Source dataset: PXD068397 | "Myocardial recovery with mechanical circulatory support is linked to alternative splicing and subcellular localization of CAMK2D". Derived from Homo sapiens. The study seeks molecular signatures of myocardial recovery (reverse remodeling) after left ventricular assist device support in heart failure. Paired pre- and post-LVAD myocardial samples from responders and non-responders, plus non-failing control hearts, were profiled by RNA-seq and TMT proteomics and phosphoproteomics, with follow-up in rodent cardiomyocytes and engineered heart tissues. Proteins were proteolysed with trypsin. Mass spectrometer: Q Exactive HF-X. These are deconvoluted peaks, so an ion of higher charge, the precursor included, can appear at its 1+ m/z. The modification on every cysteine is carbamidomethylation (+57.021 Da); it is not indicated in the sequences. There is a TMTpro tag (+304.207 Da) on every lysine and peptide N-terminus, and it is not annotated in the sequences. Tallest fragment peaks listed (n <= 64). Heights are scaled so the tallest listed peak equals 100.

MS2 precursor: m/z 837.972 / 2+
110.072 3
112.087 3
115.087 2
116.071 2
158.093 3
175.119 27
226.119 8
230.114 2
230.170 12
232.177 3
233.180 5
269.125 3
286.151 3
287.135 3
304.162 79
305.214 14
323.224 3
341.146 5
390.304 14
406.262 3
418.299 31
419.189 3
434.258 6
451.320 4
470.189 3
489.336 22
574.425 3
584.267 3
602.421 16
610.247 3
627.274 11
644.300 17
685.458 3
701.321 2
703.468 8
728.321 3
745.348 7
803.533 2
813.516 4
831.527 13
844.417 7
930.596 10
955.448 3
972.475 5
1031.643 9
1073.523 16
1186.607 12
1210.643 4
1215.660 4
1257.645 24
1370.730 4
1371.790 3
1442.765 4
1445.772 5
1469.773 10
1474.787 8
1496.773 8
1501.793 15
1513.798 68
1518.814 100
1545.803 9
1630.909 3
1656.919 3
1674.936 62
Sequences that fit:
  LALTQVTPQDER, very strong, 99%
Formula: C66[13C]7H124N18[15N]2O24
Monoisotopic mass: 1673.9273 Da
Bonds covered: 10 of 11
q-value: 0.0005
Protein: Cell surface glycoprotein MUC18 (MCAM, P43121)
Organism: Homo sapiens
Specificity: one end was not made by the enzyme
Order not fixed by the main ion series: P8-Q9
Fragment annotation:
y2: 304.162
parent: 1674.936
b1: 418.299
y1: 175.119
y11: 1257.645
b2: 489.336
y5: 644.300
b3: 602.421
y9: 1073.523
tag ion: 305.214
a1: 390.304
b5: 831.527
y10: 1186.607
y5-NH3: 627.274
b6: 930.596
b7: 1031.643
int. PQ: 226.119
b4: 703.468
y6: 745.348
y7: 844.417
y8: 972.475
int. PQD: 341.146
b5-H2O: 813.516
int. PQDE: 470.189
y2-NH3: 287.135
a3: 574.425
y3: 419.189
y8-NH3: 955.448
y1-NH3: 158.093
b4-H2O: 685.458
R-NH3 immonium: 112.087
y6-NH3: 728.321
y2-H2O: 286.151
b10: 1371.790
a5: 803.533
int. TQ: 230.114